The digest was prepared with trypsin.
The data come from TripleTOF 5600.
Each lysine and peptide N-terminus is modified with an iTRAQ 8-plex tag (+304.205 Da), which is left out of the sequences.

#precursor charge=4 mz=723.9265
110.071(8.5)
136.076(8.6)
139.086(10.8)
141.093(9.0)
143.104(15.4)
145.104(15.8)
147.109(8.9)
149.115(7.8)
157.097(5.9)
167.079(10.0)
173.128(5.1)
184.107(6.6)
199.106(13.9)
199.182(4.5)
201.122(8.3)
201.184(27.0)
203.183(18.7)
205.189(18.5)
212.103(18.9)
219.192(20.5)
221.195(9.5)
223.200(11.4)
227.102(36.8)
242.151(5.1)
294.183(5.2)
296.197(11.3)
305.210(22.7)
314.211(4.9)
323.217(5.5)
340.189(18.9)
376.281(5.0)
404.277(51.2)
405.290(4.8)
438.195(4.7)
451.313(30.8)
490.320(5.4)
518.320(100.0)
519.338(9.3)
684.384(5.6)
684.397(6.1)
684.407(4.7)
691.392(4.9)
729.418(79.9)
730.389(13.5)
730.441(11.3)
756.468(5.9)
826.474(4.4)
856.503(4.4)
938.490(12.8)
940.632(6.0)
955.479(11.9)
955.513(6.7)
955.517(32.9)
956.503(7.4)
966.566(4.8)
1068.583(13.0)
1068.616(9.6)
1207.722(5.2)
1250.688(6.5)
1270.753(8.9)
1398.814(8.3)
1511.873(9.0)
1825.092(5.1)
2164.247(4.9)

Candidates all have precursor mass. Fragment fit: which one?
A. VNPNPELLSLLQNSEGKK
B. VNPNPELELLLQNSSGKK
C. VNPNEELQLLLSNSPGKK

Choice A, VNPNPELLSLLQNSEGKK.

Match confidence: 99%
Assignments: [(173.128, "internal-LS-CO"), (184.107, "internal-NP-CO"), (199.106, "internal-PE-CO"), (201.122, "internal-LS"), (212.103, "internal-NP"), (227.102, "internal-PE"), (305.210, "intact tag"), (314.211, "y3^3+"), (376.281, "a1"), (404.277, "b1"), (438.195, "internal-PNPE"), (451.313, "y1"), (490.320, "a2"), (518.320, "b2"), (691.392, "y7-NH3^2+"), (729.418, "b4"), (756.468, "y8^2+"), (826.474, "b5"), (856.503, "y10^2+"), (938.490, "b6-NH3"), (940.632, "y3"), (955.517, "b6"), (1068.583, "b7"), (1250.688, "b9-H2O"), (1270.753, "y6"), (1398.814, "y7"), (1511.873, "y8"), (1825.092, "y11"), (2164.247, "y14")]